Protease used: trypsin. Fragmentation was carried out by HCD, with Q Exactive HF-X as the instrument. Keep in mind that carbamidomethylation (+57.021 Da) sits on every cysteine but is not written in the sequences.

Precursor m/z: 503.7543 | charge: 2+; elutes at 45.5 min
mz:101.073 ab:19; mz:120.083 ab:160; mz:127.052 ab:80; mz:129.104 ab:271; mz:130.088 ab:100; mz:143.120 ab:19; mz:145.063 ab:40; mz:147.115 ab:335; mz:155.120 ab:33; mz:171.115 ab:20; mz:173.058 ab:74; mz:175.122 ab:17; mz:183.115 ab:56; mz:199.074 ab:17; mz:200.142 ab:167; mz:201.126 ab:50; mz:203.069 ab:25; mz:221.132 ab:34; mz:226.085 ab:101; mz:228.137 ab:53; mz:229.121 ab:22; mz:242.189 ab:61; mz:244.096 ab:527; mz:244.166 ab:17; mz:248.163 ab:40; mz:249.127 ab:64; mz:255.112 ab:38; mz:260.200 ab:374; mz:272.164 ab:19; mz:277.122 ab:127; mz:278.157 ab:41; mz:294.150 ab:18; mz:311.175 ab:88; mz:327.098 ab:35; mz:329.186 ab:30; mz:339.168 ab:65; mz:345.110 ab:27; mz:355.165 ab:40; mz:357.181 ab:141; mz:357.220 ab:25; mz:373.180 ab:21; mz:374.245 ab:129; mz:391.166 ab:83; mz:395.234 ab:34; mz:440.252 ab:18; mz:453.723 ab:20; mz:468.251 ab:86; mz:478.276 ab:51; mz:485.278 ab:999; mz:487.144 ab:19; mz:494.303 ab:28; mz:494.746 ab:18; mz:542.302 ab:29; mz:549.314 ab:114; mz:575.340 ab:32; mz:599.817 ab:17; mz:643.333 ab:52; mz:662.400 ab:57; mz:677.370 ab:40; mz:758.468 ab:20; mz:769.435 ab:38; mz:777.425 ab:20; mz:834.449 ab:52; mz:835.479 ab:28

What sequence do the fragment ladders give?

From precursor m/z 503.7543 and charge 2+, the neutral mass comes to 1005.494 Da.

y ladder, read from the C-terminal end, beginning with water plus a proton (19.018):
y1 147.115: +128.097 = K
y2 278.157: +131.042 = M
y4 478.276: +200.119 = a mass that would fit L/I + S, or T + V
y5 549.314: +71.038 = A
y6 662.400: +113.086 = L/I
y7 777.425: +115.025 = D
y8 834.449: +57.024 = G
Gap between the last y ion and the whole peptide (MH+): 172.05 = a mass that would fit D + G

b series, N-terminal end first, starting from the mass of a proton (1.007):
b2 173.058: +172.051 = a mass that would fit D + G
b4 345.110: +172.052 = a mass that would fit D + G

From these steps alone: <gap 172.051>GDLA<gap 200.119>MK. I and L are not distinguished.

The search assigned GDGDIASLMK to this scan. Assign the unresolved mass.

172.051 = GD (calculated 172.048)
200.119 = SL (calculated 200.116)
Total: 1005.480 Da calculated, 1005.494 Da from the precursor.

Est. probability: 99%
Ion assignments: 129.10 is y1-H2O | 130.09 is y1-NH3 | 145.06 is a2 | 147.12 is y1 | 173.06 is b2 | 278.16 is y2 | 327.10 is b4-H2O | 345.11 is b4 | 478.28 is y4 | 494.75 is prec-H2O++ | 549.31 is y5 | 662.40 is y6 | 777.43 is y7 | 834.45 is y8